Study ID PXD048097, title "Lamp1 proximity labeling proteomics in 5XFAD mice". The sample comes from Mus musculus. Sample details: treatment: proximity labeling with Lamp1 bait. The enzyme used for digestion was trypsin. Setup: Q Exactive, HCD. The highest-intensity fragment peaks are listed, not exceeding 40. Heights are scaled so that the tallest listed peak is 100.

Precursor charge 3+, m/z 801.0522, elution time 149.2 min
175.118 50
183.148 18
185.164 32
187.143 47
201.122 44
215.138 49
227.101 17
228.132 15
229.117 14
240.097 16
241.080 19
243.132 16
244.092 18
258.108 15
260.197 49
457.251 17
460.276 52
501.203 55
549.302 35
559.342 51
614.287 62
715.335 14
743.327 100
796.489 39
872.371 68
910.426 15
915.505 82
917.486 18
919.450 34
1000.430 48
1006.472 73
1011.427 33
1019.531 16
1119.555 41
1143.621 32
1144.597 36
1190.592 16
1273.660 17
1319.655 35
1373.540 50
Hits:
#1 RGDGDLEEQEEDIDQIVAEIK (firm)
Elemental formula: C99H161N27O42 | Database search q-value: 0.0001 | Species: Mus musculus | Observed mass: 2400.135 Da | Order not shown by the fragments: R1-D5, D14-I16, A18-E19, I20-K21
Fragment ions: 260.197 y2; 460.276 y4; 559.342 y5; 915.505 y8; 1143.621 y10; 501.203 b5; 614.287 b6; 743.327 b7; 872.371 b8; 1000.430 b9; 1373.540 b12; 715.335 a7; 201.122 int DL-28; 215.138 int LE-28; 229.117 int DL; 240.097 int EQ-18; 243.132 int LE; 244.092 int DQ; 258.108 int EQ